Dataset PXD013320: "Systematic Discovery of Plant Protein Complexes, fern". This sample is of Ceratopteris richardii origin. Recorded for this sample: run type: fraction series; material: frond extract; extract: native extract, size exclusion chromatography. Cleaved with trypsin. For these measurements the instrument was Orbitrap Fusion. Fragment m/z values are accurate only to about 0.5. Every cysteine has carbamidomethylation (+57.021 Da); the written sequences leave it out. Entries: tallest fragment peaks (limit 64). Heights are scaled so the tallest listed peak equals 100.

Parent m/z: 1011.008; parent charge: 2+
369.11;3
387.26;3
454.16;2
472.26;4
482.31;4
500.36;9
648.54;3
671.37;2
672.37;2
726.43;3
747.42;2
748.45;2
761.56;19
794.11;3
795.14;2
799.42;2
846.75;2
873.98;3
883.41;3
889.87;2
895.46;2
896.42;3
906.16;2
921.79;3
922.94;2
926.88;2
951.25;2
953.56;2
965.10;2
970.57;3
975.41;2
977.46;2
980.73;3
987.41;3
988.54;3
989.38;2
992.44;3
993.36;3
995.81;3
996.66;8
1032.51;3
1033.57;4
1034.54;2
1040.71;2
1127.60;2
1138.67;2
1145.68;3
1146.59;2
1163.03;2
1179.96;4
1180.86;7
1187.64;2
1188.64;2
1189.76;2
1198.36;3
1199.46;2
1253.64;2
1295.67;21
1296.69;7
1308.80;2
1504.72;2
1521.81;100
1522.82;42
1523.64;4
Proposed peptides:
1. ELSGIPEPAMINYVSWSK	0.99
Modifications: none
Monoisotopic mass: 2019.9976 Da
Backbone bonds with an ion: 6 of 17
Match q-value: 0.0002
Protein: Probable glutamyl endopeptidase, chloroplastic (KP509_01G107700, A0A8T2VP26)
Protein positions: 194-211
Observed mass: 2020.001 Da
Residues whose order the peaks leave open: E1-G4, P6-E7, P8-A9, N12-K18
Peaks accounted for: b4 at 387.26; a5 at 472.26; b5-18 at 482.31; b5 at 500.36; y11^2+ at 648.54; b7 at 726.43; y13^2+ at 761.56; y7 at 883.41; y8 at 996.66; y9 at 1127.60; b11 at 1138.67; y11 at 1295.67; y11 13C at 1296.69; y13-17 at 1504.72; y13 at 1521.81; y13 13C at 1522.82